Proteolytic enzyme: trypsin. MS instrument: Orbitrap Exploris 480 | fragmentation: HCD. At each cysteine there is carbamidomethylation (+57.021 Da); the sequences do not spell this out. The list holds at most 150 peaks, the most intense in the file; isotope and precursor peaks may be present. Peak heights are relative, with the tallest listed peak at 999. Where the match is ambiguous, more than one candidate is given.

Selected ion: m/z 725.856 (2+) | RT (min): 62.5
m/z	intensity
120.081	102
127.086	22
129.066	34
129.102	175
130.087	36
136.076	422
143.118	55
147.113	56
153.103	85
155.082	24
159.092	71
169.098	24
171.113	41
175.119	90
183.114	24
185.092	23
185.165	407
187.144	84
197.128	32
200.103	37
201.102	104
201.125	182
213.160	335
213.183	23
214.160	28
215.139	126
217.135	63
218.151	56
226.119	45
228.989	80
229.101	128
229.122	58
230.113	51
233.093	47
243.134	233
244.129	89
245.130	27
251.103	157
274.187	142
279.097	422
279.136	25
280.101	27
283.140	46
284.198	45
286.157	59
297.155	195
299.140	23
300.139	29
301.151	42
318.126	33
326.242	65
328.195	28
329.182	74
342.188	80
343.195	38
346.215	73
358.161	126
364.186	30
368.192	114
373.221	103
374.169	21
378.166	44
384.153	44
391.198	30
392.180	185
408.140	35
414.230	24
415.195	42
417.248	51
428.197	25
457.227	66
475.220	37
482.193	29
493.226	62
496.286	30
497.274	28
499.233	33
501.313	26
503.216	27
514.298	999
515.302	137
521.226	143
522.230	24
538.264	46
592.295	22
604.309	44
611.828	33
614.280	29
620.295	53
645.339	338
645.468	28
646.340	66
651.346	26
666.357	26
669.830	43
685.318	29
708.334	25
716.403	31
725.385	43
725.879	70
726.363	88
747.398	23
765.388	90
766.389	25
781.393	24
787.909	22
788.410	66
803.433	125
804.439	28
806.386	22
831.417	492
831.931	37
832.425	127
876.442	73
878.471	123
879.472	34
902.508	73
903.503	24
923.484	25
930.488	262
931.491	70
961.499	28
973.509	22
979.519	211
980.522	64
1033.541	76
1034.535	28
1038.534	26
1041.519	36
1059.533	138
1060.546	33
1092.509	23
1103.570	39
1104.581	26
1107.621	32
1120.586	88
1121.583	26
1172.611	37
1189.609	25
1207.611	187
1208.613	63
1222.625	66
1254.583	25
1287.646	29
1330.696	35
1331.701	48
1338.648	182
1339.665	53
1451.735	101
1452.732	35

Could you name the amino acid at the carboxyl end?
Lysine, symbol K.

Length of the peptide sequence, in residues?
Residue count: 12.

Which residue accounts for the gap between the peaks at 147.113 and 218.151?
A difference of 71.038 is observed; it matches alanine (A), residue mass 71.037.

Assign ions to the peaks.
147.113 y1 +K, 218.151 y2 +A, 346.215 y3 +Q, 417.248 y4 +A, 514.298 y5 +P, 645.339 y6 +M, 831.417 y7 +W, 930.488 y8 +V, 1059.533 y9 +E, 1172.611 y10 +L, 1287.646 y11 +D, 279.097 b2 +YD, 392.180 b3 +L, 521.226 b4 +E, 620.295 b5 +V, 806.386 b6 +W, 129.102 y1-H2O, 130.087 y1-NH3, 201.125 y2-NH3, 329.182 y3-NH3, 497.274 y5-NH3, 457.227 y8-NH3++, 1041.519 y9-H2O, 374.169 b3-H2O, 503.216 b4-H2O, 251.103 a2, 364.186 a3, 592.295 a5, 169.098 int. PA, 200.103 int. AQ, 215.139 int. LE-CO, 229.101 int. MP, 243.134 int. LE, 286.157 int. VW, 297.155 int. PAQ, 300.139 int. MPA, 318.126 int. WM, 358.161 int. DLE, 368.192 int. PAQA, 428.197 int. MPAQ, 136.076 imm Y, 159.092 imm W, 280.101 b2 13C, 515.302 y5 13C, 522.230 b4 13C, 646.340 y6 13C, 832.425 y7 13C, 931.491 y8 13C

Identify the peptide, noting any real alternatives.
YDLEVWMPAQAK - 0.99

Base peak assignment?
mz=514.298; ion=y5; description=the last 5 residues (PAQAK), charge 1+

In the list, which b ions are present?
b2, b3, b4, b5 and b6.